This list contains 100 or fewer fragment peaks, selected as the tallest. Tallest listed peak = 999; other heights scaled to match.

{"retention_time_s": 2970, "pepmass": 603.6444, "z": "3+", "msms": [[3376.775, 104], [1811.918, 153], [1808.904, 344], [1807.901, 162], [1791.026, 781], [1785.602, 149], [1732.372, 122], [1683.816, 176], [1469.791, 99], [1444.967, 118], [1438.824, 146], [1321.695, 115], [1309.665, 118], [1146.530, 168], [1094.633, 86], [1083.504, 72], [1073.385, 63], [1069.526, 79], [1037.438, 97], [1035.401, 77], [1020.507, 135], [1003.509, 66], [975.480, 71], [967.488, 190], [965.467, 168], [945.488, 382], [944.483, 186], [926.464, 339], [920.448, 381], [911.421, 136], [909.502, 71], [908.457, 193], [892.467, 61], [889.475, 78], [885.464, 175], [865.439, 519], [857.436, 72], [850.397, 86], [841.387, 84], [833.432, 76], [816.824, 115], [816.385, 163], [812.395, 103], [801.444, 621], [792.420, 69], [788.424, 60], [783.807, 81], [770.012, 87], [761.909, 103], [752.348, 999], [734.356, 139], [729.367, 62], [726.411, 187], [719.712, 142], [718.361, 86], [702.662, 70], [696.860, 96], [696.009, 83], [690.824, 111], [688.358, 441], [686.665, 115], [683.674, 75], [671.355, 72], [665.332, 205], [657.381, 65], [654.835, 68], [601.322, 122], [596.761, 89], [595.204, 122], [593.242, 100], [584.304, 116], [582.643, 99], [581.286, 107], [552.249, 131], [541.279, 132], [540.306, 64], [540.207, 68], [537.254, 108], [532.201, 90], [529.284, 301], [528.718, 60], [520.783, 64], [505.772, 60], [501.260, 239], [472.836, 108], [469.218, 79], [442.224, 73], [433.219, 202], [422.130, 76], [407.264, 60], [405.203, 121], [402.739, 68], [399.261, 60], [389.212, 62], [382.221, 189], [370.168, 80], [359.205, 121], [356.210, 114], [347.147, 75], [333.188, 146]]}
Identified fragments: {"405.203": "y3", "433.219": "y7^2", "501.260": "b5", "520.783": "b9-NH3^2", "529.284": "b9^2", "552.249": "y4", "581.286": "b6-NH3", "601.322": "y5-CH4SO", "654.835": "y10^2", "665.332": "y5", "688.358": "y6-CH4SO", "726.411": "b7", "734.356": "y6-H2O", "752.348": "y6", "801.444": "y7-CH4SO", "812.395": "y13^2", "865.439": "y7", "926.464": "b8-H2O", "944.483": "b8", "1083.504": "y8", "1808.904": "p"}
Possible identities:
- KGTDVPKW(+31.99)ISIM(+15.99)TER (highly likely, 90%)
Chemical formula: C78H129N21O26S
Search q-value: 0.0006
Order not shown by the fragments: K1-G2, T3-V5, P6-K7, T13-R15

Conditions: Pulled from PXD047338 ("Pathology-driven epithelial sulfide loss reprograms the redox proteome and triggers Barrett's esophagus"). Material from Homo sapiens was analysed. Sample details: material: esophageal biopsy. Cleavage enzyme: trypsin. Mass spectrometer used: timsTOF Pro 2.